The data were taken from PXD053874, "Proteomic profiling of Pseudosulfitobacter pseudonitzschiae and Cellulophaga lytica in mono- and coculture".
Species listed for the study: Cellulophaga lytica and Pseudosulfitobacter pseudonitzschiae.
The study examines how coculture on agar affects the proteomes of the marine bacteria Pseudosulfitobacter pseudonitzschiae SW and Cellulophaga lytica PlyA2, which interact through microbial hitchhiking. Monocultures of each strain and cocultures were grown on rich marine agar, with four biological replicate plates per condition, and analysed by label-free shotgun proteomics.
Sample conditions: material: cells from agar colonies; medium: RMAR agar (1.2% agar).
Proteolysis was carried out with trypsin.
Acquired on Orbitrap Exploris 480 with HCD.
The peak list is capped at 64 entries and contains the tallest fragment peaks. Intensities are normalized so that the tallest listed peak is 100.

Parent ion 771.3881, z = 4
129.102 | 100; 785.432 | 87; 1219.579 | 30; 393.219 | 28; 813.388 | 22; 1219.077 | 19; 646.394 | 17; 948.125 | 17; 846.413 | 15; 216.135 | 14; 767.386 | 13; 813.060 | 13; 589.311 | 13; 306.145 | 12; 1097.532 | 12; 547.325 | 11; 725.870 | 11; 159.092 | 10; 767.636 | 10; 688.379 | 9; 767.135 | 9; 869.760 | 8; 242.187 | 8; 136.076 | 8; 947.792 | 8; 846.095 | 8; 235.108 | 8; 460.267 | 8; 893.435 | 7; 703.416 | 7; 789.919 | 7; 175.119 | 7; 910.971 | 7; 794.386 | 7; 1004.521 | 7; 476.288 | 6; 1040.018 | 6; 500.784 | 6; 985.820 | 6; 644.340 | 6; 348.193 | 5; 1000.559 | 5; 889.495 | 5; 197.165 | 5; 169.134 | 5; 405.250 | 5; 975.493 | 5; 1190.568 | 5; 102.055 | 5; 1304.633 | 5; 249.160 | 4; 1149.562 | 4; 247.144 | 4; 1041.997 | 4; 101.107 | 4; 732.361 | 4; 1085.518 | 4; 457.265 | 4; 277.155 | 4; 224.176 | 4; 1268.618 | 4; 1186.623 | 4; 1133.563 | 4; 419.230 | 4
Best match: KLYAAVGWDEENQKYTGESKPVEWVR (0.99)
PTMs: none
Matched intensity: 78%
Cleavages seen: 21 of 25
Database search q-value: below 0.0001
Protein match: Cytochrome c class I (Celly_1856, F0RCI2)
Position in protein: 322-347
Species: Cellulophaga lytica
Neutral mass: 3081.523 Da
Order taken from the database: K1-L2, N12-Q13, G17-E18, W24-V25
Annotated peaks:
- y6, 785.432
- y20++ isotope, 1219.579
- y6++, 393.219
- y20+++ isotope, 813.388
- y20++, 1219.077
- b6, 646.394
- y24+++ isotope, 948.125
- internal-SK, 216.135
- precursor-NH3++++ isotope, 767.386
- y20+++, 813.060
- y4, 589.311
- internal-YAA, 306.145
- y18++, 1097.532
- b5, 547.325
- y12++, 725.870
- immonium W, 159.092
- precursor-NH3++++ 2nd isotope, 767.636
- y5, 688.379
- precursor-NH3++++, 767.135
- y22+++, 869.760
- b2, 242.187
- immonium Y, 136.076
- y24+++, 947.792
- internal-YA, 235.108
- y3, 460.267
- y23+++, 893.435
- b7, 703.416
- y13++, 789.919
- y1, 175.119
- y15++, 910.971
- b9, 1004.521
- b4, 476.288
- y17++, 1040.018
- y8++, 500.784
- y11++, 644.340
- internal-LYA, 348.193
- y8, 1000.559
- b8, 889.495
- b3, 405.250
- y16++, 975.493
- y19++, 1190.568
- immonium E, 102.055
- internal-LY-CO, 249.160
- b20++, 1149.562
- b18++, 1041.997
- a1, 101.107
- b19++, 1085.518
- y7++, 457.265
- internal-LY, 277.155
- b2-H2O, 224.176
- y21++, 1268.618
- y10, 1186.623
- b10, 1133.563
- internal-LYAA, 419.230